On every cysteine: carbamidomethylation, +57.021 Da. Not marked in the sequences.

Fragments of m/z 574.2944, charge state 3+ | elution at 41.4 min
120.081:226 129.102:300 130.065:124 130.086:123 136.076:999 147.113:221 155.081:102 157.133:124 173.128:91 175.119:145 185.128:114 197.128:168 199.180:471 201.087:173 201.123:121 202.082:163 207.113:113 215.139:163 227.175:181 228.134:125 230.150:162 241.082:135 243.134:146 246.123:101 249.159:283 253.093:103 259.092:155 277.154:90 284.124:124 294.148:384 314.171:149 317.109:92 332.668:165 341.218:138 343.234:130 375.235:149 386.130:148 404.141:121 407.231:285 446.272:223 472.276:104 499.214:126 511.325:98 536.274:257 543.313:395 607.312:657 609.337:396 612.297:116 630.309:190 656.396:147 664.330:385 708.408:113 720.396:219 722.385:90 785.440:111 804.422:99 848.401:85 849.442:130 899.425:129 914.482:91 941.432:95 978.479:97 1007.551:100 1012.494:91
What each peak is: y1+ at 147.113 | y2+ at 294.148 | y3+ at 407.231 | y4+ at 536.274 | y5+ at 607.312 | y6+ at 720.396 | y7+ at 849.442 | y8+ at 978.479 | b2+ at 227.175 | b3+ at 341.218 | b6+ at 630.309 | y1-H2O+ at 129.102 | y1-NH3+ at 130.086 | y2-CH4SO+ at 230.150 | y3-CH4SO+ at 343.234 | y4-CH4SO+ at 472.276 | y5-CH4SO+ at 543.313 | y6-CH4SO+ at 656.396 | y7-CH4SO+ at 785.440 | y8-CH4SO+ at 914.482 | b6-H2O+ at 612.297 | a2+ at 199.180 | int. EIA at 314.171 | int. NSD at 317.109 | int. NSDS at 404.141
Proposed sequence: IINSDSIEEIAEIM[Oxidation]K
ID confidence: high
Modifications: oxidation on M14
Formula: C73H125N17O28S
Monoisotopic mass: 1719.8601 Da
Precursor error: +0.8 ppm
Backbone bonds with an ion: 11 of 14
From protein: Phosphotransferase enzyme II, A component (VSAL_II0825, B6ES93)
Position in protein: 133-147
Taxon: Aliivibrio salmonicida
Precursor neutral mass: 1719.861 Da

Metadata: Biological source: Aliivibrio salmonicida LFI1238. The sample: strain: LFI1238; medium: minimal medium with 1% beta-chitin as sole carbon source; time: mid-exponential phase. Digestion protease: trypsin. Fragmentation was carried out by HCD, with Q Exactive as the instrument.